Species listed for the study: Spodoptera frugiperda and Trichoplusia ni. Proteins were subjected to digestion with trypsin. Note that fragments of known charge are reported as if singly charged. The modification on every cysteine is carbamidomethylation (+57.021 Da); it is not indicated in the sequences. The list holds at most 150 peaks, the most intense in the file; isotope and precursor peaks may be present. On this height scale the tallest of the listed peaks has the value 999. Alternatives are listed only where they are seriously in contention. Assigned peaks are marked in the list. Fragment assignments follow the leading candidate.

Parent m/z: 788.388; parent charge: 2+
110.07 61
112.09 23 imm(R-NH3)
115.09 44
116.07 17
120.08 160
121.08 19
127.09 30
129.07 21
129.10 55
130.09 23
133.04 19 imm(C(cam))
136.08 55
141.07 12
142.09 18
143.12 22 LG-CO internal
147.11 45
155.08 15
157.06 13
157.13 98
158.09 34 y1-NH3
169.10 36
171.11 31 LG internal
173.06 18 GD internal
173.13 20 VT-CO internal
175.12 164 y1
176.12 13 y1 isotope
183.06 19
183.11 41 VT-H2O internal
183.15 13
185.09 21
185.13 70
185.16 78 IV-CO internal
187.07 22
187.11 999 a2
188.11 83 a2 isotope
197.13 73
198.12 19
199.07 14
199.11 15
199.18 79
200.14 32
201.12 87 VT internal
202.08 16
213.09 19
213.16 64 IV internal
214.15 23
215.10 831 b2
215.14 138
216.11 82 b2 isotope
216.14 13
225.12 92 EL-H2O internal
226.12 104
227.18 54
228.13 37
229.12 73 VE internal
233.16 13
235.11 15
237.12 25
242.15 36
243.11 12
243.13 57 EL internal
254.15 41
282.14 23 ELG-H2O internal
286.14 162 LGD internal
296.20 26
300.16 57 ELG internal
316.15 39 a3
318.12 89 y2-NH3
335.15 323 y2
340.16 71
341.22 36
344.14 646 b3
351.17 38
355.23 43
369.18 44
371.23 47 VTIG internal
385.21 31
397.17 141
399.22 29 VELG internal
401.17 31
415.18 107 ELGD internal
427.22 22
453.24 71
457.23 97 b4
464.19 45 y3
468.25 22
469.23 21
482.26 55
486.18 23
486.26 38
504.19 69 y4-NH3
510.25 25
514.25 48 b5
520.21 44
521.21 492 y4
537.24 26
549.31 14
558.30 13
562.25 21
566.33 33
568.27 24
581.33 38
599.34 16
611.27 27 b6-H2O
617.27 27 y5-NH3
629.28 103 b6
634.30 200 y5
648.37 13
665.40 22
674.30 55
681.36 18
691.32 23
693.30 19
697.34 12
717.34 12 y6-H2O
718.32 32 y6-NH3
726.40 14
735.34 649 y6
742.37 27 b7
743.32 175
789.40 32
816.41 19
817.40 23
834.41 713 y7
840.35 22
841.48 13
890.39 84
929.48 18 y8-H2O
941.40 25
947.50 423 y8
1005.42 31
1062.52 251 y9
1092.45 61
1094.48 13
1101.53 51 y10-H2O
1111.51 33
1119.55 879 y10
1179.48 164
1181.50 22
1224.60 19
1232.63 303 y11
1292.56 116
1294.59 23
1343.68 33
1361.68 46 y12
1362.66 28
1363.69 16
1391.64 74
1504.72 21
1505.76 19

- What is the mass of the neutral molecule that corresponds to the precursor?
  1574.761 Da, obtained as 2 × (m/z − 1.00728).

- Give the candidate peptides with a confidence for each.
  DVELGDIVTIGECR
How sure: 99%

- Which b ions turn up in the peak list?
  b2, b3, b4, b5, b6 and b7.